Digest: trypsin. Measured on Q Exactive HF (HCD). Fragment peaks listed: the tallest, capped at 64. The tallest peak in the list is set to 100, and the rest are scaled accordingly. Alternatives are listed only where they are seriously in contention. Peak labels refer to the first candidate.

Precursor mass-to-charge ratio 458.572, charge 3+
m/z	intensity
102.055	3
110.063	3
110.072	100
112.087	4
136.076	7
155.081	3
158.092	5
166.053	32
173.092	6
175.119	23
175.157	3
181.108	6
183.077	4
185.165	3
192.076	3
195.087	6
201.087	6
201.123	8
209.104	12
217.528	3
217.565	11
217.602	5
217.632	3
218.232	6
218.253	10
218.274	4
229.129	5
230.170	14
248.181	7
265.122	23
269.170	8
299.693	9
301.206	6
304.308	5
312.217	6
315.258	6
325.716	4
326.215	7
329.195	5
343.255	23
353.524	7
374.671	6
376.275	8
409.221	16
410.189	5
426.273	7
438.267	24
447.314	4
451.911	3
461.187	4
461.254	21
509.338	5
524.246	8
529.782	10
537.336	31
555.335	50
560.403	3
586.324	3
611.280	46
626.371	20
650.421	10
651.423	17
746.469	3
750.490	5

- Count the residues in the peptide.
  Its length is 10 residues.

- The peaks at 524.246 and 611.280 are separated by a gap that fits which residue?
  Gap of 87.034 observed, consistent with residue mass 87.032 for serine (S).

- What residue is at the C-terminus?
  R, arginine.

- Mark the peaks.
  m/z 175.119: y(1)
m/z 409.221: y(3)
m/z 524.246: y(4)
m/z 611.280: y(5)
m/z 374.671: y(6)++
m/z 410.189: y(7)++
m/z 343.255: b(1)
m/z 555.335: b(3)
m/z 626.371: b(4)
m/z 158.092: y(1)-NH3
m/z 229.129: y(2)-NH3
m/z 315.258: a(1)
m/z 181.108: internal AH-CO
m/z 209.104: internal AH
m/z 110.072: imm H
m/z 112.087: imm R-NH3
m/z 136.076: imm Y
m/z 230.170: whole tag

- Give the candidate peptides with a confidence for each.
  [TMT6plex]-LPDAHSDYAR
Confidence in the match: firm, 99%
Alternatives: none

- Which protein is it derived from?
  RNA-binding protein 14 (Rbm14, M0R9Q1), residues 638 to 647.